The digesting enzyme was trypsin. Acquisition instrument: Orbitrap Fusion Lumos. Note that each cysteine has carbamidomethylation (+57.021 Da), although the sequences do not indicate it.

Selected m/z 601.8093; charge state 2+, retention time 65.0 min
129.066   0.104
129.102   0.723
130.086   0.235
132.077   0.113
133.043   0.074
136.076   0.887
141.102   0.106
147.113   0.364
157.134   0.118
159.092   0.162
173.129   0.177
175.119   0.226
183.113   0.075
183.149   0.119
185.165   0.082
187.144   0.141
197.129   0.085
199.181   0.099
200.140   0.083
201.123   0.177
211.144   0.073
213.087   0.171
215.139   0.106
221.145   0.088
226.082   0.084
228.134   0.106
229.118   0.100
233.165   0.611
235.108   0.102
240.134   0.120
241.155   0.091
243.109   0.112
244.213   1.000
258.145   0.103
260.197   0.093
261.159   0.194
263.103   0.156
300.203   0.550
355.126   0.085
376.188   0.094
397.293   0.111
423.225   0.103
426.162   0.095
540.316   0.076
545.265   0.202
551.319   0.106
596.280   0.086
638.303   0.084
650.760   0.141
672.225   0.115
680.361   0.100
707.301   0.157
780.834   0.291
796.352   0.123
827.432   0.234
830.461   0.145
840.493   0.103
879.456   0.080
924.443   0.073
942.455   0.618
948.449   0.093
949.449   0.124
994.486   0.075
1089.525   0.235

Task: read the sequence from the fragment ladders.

The precursor's neutral mass is 1201.604 Da, given m/z 601.8093 and charge 2+.

The y series goes from the C-terminus, and its starting value is water plus a proton (19.018):
y1 147.113: +128.095 = K
y3 423.225: +276.112 = a mass that would fit E + F
y4 551.319: +128.094 = K
y5 680.361: +129.042 = E
y6 827.432: +147.071 = F
y7 942.455: +115.023 = D
y8 1089.525: +147.070 = F
End of the y ladder to MH+: 113.09 = L/I

Stepping through the b ions from the N-terminus, beginning from a proton (1.007):
b2 261.159: +260.152 = a mass that would fit F + L/I
b3 376.188: +115.029 = D

So far the sequence reads LFDFEK[276.112]K, with masses in place of the unread parts. Each L may be isoleucine.

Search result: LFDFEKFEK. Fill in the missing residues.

FE accounts for the 276.112 gap (calc. 276.111).
Total: 1201.602 Da calculated, 1201.604 Da from the precursor.

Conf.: near certain
Fragment annotation:
y1	147.113
y3	423.225
y4	551.319
y5	680.361
y6	827.432
y7	942.455
y8	1089.525
y8++	545.265
b2	261.159
b3	376.188
y1-H2O	129.102
y1-NH3	130.086
y2-H2O	258.145
y7-H2O	924.443
a2	233.165